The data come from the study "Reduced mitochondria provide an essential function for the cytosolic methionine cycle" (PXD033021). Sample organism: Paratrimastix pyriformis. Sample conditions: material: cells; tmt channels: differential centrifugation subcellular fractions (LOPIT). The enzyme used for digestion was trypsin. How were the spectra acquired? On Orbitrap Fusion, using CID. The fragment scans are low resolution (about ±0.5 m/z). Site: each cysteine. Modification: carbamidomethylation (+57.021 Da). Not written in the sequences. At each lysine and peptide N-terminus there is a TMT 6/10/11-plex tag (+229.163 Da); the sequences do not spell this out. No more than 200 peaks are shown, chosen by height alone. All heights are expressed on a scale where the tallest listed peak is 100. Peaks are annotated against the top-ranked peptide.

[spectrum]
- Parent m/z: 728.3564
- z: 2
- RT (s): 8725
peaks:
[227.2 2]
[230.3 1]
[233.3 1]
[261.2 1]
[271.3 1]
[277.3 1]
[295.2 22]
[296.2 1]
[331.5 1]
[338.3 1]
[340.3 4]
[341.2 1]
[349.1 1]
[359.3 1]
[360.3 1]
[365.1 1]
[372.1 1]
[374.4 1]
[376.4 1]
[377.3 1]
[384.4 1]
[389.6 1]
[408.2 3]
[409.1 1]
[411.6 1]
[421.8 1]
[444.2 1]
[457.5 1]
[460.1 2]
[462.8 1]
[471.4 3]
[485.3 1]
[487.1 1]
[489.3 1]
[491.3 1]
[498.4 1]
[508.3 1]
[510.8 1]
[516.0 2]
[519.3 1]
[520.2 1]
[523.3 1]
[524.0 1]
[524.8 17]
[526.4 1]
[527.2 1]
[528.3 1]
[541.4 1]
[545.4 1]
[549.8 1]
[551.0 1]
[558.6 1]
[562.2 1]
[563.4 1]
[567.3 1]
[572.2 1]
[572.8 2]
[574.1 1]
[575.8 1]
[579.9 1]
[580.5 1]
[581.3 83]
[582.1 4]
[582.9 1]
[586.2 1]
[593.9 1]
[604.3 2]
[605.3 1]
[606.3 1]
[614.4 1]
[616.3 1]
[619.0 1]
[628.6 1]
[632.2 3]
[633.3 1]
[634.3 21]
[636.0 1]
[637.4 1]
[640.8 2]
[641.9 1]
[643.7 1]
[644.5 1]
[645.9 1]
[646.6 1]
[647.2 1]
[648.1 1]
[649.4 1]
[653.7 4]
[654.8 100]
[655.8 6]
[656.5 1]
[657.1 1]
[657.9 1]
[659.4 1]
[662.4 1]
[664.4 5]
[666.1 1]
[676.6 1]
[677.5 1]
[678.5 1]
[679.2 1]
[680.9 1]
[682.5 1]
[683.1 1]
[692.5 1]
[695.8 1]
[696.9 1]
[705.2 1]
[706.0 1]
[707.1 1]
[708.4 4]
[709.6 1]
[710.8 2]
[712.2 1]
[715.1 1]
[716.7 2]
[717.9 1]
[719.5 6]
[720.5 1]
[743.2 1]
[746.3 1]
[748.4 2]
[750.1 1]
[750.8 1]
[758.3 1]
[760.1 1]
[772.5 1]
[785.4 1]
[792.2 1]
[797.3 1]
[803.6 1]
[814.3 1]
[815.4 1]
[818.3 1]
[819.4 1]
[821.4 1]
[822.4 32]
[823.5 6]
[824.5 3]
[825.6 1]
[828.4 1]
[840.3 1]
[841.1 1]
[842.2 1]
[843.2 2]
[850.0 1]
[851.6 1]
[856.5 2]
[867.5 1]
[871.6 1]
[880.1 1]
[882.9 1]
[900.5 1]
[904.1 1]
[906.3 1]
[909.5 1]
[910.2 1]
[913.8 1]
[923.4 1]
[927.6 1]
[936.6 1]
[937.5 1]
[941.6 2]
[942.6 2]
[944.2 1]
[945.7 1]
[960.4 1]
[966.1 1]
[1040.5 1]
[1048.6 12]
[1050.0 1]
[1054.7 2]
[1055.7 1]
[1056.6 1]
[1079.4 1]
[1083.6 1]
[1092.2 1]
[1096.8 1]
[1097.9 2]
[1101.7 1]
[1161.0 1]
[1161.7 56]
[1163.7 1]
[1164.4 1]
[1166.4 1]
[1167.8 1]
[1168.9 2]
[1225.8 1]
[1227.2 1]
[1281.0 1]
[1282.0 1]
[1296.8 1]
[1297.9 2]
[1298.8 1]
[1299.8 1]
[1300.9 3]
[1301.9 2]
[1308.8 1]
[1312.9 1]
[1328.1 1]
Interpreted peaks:
y2 295.2
y3 408.2
y5 634.3
y6 748.4
b4 708.4
b5 822.4
b7 1048.6
b8 1161.7
p-H2O^2+ 719.5
y3 iso1 409.1
b5 iso1 823.5
Suggested sequence: FMEANPELFE (prob. 99%)
PTMs: only the fixed ones; Formula: C64[13C]4H99N12[15N]O20S; Theoretical neutral mass: 1454.6955 Da; Error: +1.9 ppm; Intensity explained: 32%; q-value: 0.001; Neutral mass: 1454.698 Da